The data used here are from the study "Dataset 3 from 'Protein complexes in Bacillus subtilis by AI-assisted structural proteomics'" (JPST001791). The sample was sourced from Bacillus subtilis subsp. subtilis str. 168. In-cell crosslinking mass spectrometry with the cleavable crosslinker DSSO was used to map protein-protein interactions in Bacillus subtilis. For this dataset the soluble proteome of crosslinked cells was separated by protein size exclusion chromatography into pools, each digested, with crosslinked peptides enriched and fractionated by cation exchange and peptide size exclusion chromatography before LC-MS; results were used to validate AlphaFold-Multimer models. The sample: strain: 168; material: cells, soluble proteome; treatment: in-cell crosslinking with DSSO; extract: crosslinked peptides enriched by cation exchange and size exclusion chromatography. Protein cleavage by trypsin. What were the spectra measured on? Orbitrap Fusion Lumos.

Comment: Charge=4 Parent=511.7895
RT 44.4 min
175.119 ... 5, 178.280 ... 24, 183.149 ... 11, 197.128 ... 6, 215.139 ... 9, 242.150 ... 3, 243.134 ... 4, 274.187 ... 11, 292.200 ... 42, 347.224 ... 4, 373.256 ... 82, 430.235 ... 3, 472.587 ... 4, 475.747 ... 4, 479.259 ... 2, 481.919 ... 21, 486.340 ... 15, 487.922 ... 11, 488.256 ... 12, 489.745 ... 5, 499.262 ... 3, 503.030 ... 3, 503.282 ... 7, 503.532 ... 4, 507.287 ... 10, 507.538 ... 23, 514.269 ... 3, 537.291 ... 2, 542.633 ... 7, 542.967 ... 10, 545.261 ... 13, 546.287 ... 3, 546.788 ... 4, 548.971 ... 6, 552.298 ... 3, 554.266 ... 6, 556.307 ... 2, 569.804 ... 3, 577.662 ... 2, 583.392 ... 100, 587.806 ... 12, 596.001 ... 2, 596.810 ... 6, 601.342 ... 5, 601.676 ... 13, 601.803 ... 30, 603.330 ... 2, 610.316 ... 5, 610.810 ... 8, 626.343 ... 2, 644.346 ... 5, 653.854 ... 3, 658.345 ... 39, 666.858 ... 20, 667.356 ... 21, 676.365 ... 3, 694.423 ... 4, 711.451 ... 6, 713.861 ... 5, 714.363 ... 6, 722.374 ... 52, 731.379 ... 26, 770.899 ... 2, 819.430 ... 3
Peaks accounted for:
175.119 → y1
215.139 → a2
242.150 → int IQ
243.134 → b2
274.187 → y2
292.200 → y5^2
373.256 → y3
486.340 → y4
487.922 → b13^3
488.256 → b13^3 M+1
507.287 → p-18^4
507.538 → p-17^4
545.261 → b10-18^2
554.266 → b10^2
577.662 → y15^3
583.392 → y5
601.342 → y16^3
601.803 → b11-18^2
610.810 → b11^2
658.345 → b12-18^2
667.356 → b12^2
694.423 → y6-17
711.451 → y6
722.374 → b13-18^2
731.379 → b13^2
770.899 → b14-18^2
Plausible peptides:
1. ELAM(ox)TIHTHGIIQPIVVR, probability 0.99
Modified residues: oxidation on M4
Chemical formula: C91H154N26O25S
Calculated monoisotopic mass: 2043.1299 Da
Intensity explained: 70%
Cleavages seen: 10 of 17
Protein: Nucleoid occlusion protein (noc, P37524)
Protein's organism: Bacillus subtilis
Neutral mass: 2043.129 Da
Order taken from the database: E1-L2, M4-G10